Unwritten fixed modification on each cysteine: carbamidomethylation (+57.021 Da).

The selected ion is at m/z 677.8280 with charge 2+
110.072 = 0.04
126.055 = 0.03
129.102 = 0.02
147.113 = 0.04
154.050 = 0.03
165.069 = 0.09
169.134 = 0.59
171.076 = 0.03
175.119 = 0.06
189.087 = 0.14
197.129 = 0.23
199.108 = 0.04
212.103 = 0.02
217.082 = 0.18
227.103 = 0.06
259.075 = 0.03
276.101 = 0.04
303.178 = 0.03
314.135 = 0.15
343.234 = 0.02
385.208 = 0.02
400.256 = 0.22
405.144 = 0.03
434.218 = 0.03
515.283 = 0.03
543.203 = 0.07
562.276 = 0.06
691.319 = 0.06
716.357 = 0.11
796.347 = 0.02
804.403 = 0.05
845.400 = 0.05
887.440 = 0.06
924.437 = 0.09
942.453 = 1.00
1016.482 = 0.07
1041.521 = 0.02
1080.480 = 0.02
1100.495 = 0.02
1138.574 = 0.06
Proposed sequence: SEPVPESNDGPVK (confidence 99%)
Elemental formula: C57H91N15O23
Error: +0.2 ppm
Matched intensity: 79%
Bonds covered: 9 of 12
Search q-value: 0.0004
Protein's organism: Spodoptera frugiperda
Neutral mass: 1353.641 Da
Stretches of unproven order: S1-E2, S7-N8, P11-V12
Fragment matches:
m/z 147.113: y1
m/z 343.234: y3
m/z 400.256: y4
m/z 515.283: y5
m/z 716.357: y7
m/z 845.400: y8
m/z 942.453: y9
m/z 1041.521: y10
m/z 1138.574: y11
m/z 217.082: b2
m/z 314.135: b3
m/z 129.102: y1-H2O
m/z 924.437: y9-H2O
m/z 189.087: a2
m/z 169.134: int PV-CO
m/z 197.129: int PV
m/z 199.108: int EP-CO
m/z 227.103: int EP
m/z 543.203: int PESND

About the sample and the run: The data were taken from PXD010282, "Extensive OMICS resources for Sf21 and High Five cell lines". The study covers Spodoptera frugiperda and Trichoplusia ni. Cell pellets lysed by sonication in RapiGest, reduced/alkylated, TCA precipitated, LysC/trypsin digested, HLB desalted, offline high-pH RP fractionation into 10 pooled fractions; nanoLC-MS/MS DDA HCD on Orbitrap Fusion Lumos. Experimental condition: strain: Sf21; material: cells; extract: tryptic peptides, high pH reversed-phase prefractionated; method: MaxQuant Andromeda peak list, HCD FTMS. Digest: trypsin. Where isotope peaks gave a fragment's charge, it was converted to its singly charged m/z.